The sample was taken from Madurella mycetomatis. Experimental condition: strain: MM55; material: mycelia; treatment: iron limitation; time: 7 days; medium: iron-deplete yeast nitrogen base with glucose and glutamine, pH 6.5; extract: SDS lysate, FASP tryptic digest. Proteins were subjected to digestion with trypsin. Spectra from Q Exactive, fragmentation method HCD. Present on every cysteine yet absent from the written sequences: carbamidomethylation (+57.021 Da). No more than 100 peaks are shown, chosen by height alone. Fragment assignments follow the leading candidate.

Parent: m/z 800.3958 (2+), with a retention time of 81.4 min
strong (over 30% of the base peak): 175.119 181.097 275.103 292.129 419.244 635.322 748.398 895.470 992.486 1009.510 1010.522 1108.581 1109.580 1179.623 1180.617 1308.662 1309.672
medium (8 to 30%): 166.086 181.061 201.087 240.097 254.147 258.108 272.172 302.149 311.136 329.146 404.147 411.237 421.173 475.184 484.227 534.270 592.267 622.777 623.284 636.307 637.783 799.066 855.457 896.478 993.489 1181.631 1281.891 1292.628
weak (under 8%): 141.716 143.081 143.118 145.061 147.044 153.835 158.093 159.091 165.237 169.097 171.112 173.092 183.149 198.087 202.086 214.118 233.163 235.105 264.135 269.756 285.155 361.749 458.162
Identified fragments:
143.118  int AV-CO
158.093  y1-NH3
171.112  int AV
173.092  int EA-CO
175.119  y1
201.087  int EA
214.118  int VN
240.097  int QE-H2O
258.108  int QE
264.135  a2
275.103  b2-NH3
285.155  int AVN
292.129  b2
311.136  int QEA-H2O
329.146  int QEA
404.147  b3-NH3
419.244  y3
421.173  b3
475.184  b4-NH3
534.270  y4
635.322  y5
748.398  y6
895.470  y7
896.478  y7 M+1
992.486  y8-NH3
993.489  y8-NH3 M+1
1009.510  y8
1108.581  y9
1109.580  y9 M+1
1179.623  y10
1180.617  y10 M+1
1308.662  y11
1309.672  y11 M+1
Peptide: YQEAVNFLTDMLR
Match probability: 99%
Mods: none
Formula: C71H110N18O22S
Share of listed intensity explained: 70%
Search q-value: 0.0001
Neutral mass: 1598.777 Da
Order not shown by the fragments: Y1-Q2, M11-L12